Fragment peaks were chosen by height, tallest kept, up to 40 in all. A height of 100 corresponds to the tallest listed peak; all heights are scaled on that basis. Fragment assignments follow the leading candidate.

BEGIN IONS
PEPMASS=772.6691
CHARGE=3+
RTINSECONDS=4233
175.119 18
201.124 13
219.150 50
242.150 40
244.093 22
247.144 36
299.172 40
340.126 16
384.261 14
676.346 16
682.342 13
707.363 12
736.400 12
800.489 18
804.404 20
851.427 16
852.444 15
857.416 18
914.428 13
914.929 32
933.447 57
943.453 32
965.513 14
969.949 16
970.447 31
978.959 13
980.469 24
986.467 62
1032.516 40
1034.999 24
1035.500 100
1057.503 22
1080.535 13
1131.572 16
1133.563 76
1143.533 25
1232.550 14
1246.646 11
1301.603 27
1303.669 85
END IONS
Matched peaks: 943.45 y9, 682.34 y6
Putative peptide: SDFSTAAGQGYC(cam)QGGFSAEFTK
Match probability: 60%
Measured neutral mass: 2314.985 Da
Another precursor seems to contribute: IQGLTVEQAEAVMR (2+, m/z 772.91): 175.12 y1, 242.15 b2, 299.17 b3, 676.35 y6, 804.40 y7, 933.45 y8, 1032.52 y9, 1133.56 y10, 1246.65 y11, 1303.67 y12

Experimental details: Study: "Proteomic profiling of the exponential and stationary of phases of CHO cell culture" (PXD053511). Taxonomy: Cricetulus griseus. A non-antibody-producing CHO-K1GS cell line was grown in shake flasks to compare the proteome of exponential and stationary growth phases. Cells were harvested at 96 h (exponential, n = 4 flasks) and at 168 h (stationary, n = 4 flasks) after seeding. Experimental condition: strain: CHO-K1GS (non-antibody producing); material: cell pellet; medium: CD FortiCHO with 4 mM L-glutamine; treatment: cycloheximide before harvest; dose: 100 µg/ml for 5 min; time: 96 h (exponential phase). Peptides were produced with trypsin as the protease. Fragmentation was carried out by HCD, with Orbitrap Eclipse as the instrument.